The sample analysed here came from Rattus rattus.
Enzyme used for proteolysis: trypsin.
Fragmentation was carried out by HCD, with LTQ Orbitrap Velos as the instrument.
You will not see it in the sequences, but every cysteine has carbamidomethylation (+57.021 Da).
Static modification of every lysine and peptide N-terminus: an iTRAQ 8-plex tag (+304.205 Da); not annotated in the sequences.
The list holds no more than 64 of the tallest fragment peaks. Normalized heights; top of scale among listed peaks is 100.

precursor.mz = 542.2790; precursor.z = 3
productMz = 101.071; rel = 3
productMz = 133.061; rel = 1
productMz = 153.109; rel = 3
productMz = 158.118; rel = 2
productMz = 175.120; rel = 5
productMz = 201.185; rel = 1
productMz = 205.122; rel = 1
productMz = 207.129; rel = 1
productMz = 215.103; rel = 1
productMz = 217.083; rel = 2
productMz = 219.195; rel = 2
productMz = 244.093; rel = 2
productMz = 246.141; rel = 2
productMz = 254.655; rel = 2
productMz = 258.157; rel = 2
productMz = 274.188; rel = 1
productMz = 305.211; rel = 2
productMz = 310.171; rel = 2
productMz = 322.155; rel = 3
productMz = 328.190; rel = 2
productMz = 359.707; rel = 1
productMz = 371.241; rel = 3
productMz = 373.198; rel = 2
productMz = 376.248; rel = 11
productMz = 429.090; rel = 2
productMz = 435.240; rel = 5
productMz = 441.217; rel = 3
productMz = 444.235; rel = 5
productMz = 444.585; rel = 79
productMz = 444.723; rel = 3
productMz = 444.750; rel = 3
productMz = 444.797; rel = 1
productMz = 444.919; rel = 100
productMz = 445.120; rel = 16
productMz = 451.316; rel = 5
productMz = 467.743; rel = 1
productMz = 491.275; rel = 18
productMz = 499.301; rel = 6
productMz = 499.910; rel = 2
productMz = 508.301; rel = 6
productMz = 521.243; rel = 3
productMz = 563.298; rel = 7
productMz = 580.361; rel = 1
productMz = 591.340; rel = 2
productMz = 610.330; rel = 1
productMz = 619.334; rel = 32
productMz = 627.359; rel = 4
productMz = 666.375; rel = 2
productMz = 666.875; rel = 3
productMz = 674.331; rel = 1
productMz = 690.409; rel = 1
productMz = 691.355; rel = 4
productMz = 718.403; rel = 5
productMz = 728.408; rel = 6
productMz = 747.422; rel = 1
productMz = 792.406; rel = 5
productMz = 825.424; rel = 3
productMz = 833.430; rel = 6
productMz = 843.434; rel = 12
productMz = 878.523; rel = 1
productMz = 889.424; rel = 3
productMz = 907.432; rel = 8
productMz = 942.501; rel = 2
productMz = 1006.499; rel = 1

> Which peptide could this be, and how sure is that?
ADQVDTQQLM(ox)R (confidence 99%)

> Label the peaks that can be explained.
619.334 b3
491.275 b2
843.434 y7-64
376.248 b1
907.432 y7
563.298 y4
728.408 y6-64
499.301 y4-64
833.430 b5
175.120 y1
792.406 y6
718.403 b4
435.240 y3
627.359 y5-64
691.355 y5
889.424 y7-18
322.155 y2
101.071 imm. Q
371.241 y3-64
591.340 a3
305.211 whole tag
942.501 y8-64
258.157 y2-64
690.409 a4
674.331 y5-17
1006.499 y8

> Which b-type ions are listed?
b1, b2, b3, b4 and b5.

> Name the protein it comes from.
EH-domain containing 4 (Ehd4, Q8R3Z7, Rattus norvegicus), residues 232 to 242.